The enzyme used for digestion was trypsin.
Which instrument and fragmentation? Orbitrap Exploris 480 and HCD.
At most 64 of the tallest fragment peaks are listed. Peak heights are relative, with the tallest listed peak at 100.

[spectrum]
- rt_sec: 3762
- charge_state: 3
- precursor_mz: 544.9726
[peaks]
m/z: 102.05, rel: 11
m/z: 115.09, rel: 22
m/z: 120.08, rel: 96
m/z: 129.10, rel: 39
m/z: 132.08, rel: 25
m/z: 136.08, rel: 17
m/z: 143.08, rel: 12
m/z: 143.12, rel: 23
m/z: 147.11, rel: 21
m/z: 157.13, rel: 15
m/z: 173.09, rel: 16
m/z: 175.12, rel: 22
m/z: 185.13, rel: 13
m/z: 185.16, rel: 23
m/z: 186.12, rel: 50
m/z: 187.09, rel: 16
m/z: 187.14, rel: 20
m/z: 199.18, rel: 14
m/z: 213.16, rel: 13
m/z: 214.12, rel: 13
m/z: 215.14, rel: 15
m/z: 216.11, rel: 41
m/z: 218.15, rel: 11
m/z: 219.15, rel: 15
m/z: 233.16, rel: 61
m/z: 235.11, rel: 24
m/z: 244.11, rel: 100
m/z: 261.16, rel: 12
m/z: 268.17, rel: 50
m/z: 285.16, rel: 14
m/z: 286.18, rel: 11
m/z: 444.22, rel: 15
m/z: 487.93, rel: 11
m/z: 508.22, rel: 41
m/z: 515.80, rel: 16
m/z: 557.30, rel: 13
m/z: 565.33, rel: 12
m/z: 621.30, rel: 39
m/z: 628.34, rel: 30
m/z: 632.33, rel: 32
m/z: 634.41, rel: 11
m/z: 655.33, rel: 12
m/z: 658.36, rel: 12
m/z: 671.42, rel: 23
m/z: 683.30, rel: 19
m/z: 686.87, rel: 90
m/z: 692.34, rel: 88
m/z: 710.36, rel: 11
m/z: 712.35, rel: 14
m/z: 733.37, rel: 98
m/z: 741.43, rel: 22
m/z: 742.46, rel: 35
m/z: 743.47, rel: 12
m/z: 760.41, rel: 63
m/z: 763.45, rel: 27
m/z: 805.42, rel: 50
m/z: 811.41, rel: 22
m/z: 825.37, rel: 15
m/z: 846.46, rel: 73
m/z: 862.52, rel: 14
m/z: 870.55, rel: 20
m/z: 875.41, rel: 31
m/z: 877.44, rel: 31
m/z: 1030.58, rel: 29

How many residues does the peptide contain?
Residue count: 15.

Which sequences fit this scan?
IFGGEVC[Carbamidomethyl]KAGNIIVR
Confidence: fairly confident, 90%

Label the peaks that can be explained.
102.05 is immonium E, 120.08 is immonium F, 175.12 is y1, 233.16 is a2, 261.16 is b2, 285.16 is int(GNI), 515.80 is y9 2+, 565.33 is y10 2+, 658.36 is y12 2+, 671.42 is y6, 686.87 is y13 2+, 742.46 is y7, 760.41 is y14 2+, 870.55 is y8, 1030.58 is y9
Probable second peptide in the scan: ATILALGEM[Oxidation]R/2 at m/z 545.80, with 173.09 is b2, 286.18 is b3, 508.22 is y4, 621.30 is y5, 692.34 is y6, 805.42 is y7